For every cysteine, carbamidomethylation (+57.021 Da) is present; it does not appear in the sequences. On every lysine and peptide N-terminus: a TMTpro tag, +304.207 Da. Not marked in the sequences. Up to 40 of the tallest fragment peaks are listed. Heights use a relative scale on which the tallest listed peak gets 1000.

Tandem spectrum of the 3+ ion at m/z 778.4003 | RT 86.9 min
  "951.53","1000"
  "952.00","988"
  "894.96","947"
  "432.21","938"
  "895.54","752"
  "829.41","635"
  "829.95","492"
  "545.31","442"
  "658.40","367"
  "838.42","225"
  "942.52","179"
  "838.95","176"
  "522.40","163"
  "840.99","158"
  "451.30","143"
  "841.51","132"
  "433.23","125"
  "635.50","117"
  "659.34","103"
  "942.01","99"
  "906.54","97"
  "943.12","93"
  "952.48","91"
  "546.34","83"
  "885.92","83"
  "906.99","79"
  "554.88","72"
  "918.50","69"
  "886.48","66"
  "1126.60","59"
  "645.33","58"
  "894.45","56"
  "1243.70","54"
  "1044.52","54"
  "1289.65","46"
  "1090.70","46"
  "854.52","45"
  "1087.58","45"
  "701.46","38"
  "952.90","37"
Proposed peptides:
#1 WYTVNSAYGDTIIIPCR (fairly confident)
Matched intensity: 57% | Bonds covered: 5 of 16 | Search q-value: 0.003 | Protein match: CD166 antigen (ALCAM, Q13740) | Protein positions: 28-44 | Precursor neutral mass: 2332.179 Da | Cleavage: one end was not made by the enzyme | Order not fixed by the main ion series: W1-A7, G9-I12, P15-R17
Peak annotations: 432.21 y3, 545.31 y4, 658.40 y5, 1044.52 y9, 1126.60 b7, 1289.65 b8, 645.33 b8++, 838.42 b12++, 894.96 b13++, 951.53 b14++, 829.41 b12-H2O++, 885.92 b13-H2O++, 942.52 b14-H2O++, 433.23 y3 isotope, 546.34 y4 isotope, 659.34 y5 isotope

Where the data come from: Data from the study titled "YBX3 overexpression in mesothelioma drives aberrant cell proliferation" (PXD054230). The sample under study is from Homo sapiens. Sample conditions: material: cultured cells; mixed conditions: mesothelioma patient-derived cell lines 7T, 8T, 13T and healthy primary control cells. Protease used: trypsin. Instrument = Orbitrap Fusion Lumos; fragmentation = CID. Fragment m/z values are accurate only to about 0.5.